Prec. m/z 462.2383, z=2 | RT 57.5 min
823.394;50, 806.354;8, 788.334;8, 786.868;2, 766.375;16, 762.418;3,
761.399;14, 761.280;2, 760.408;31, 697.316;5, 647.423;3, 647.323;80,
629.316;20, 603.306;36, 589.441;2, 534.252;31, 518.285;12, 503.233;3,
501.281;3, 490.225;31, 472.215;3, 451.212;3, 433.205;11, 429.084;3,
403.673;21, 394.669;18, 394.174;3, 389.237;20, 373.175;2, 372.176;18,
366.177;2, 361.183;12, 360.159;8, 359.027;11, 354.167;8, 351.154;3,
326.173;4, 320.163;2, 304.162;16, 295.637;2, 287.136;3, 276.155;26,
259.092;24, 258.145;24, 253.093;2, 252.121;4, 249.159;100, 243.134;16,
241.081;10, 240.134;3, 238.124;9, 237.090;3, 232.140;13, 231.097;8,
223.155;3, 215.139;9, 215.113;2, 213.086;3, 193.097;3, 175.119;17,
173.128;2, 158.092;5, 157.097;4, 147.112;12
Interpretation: VGYLEEGR selected as M+1
Estimated probability: 90%
Formula: C40H63N11O14 | Calculated monoisotopic mass: 921.4556 Da | Share of listed intensity explained: 26% | Backbone bonds with an ion: 7 of 7 | Residues whose order the peaks leave open: none
Ions assigned:
157.097  b2
158.092  y1-NH3
175.119  y1
215.113  y2-NH3
232.140  y2
320.163  b3
354.167  internal LEE-H2O
361.183  y3
372.176  internal LEE
472.215  y4-H2O
490.225  y4
603.306  y5
766.375  y6
823.394  y7
Looks chimeric with: HLDHSESLETYTEER (4+), giving y2 304.162, b3 366.177, y3 433.205, b4 503.233, y4 534.252, y5 697.316

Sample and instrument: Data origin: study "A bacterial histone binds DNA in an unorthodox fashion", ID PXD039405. Recorded for this sample: organism: Bdellovibrio bacteriovorus; material: cells; extract: whole cell extract; method: Q Exactive, HCD, 120 min gradient. Peptides were generated by digestion with trypsin. Fragmentation mode: HCD.